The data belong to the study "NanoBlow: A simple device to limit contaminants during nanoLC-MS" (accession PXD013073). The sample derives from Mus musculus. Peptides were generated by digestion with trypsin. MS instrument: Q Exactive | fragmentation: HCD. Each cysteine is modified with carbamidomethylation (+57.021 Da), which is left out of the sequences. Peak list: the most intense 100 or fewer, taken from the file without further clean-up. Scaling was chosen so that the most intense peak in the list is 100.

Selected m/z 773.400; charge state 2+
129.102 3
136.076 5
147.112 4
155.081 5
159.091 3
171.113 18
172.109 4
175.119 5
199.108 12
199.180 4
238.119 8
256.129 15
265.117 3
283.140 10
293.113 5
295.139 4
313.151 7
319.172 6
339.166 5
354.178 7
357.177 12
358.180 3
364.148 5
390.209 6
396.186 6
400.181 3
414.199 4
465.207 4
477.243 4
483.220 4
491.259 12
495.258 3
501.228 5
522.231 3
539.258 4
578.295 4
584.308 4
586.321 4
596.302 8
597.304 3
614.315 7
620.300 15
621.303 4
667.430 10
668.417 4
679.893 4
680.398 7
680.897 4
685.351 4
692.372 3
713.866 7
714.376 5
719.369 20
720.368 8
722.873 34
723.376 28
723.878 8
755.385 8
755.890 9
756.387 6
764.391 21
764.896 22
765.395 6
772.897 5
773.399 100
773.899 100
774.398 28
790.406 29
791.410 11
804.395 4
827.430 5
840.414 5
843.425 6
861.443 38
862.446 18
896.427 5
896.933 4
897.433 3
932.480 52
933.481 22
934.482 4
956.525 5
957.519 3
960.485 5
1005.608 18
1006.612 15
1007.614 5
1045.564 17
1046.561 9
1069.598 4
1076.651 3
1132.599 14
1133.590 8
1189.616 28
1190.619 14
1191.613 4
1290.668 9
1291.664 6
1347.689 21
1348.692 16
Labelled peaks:
* 175.119 = y1 +R
* 319.172 = y3 +SG
* 390.209 = y4 +A
* 491.259 = y5 +T
* 620.300 = y6 +E
* 719.369 = y7 +V
* 790.406 = y8 +A
* 861.443 = y9 +A
* 932.480 = y10 +A
* 1045.564 = y11 +L
* 1132.599 = y12 +S
* 1189.616 = y13 +G
* 1290.668 = y14 +T
* 1347.689 = y15 +G
* 722.873 = y16^2+ +P
* 199.108 = b2 +TP
* 256.129 = b3 +G
* 357.177 = b4 +T
* 414.199 = b5 +G
* 501.228 = b6 +S
* 614.315 = b7 +L
* 685.351 = b8 +A
* 827.430 = b10 +AA
* 843.425 = y9-H2O
* 713.866 = y16-H2O^2+
* 238.119 = b3-H2O
* 339.166 = b4-H2O
* 396.186 = b5-H2O
* 483.220 = b6-H2O
* 596.302 = b7-H2O
* 171.113 = a2
* 586.321 = a7
* 764.391 = prec-H2O^2+
* 773.399 = prec^2+
* 155.081 = int PG
* 313.151 = int PGTG
* 400.181 = int PGTGS
* 358.180 = b4 13C
* 597.304 = b7-H2O 13C
* 621.303 = y6 13C
* 720.368 = y7 13C
* 723.376 = y16^2+ 13C
* 723.878 = y16^2+ 13C2
* 764.896 = prec-H2O^2+ 13C
* 765.395 = prec-H2O^2+ 13C2
* 773.899 = prec^2+ 13C
* 774.398 = prec^2+ 13C2
* 791.410 = y8 13C
* 862.446 = y9 13C
* 933.481 = y10 13C
* 934.482 = y10 13C2
* 1046.561 = y11 13C
* 1190.619 = y13 13C
* 1191.613 = y13 13C2
* 1291.664 = y14 13C
* 1348.692 = y15 13C
Assignment: TPGTGSLAAAVETASGR
Confidence: very strong, 99%
Chemical formula: C63H108N20O25 | Theoretical neutral mass: 1544.7794 Da | Backbone bonds with an ion: 15 of 16 | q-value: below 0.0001 | Residues whose order the peaks leave open: S15-G16
Probable second peptide in the scan: GGAPGQAPGALPGPGLVK (2+, m/z 772.44): y1 147.112, b4 283.140, b7 539.258, y11 1005.608, y12 1076.651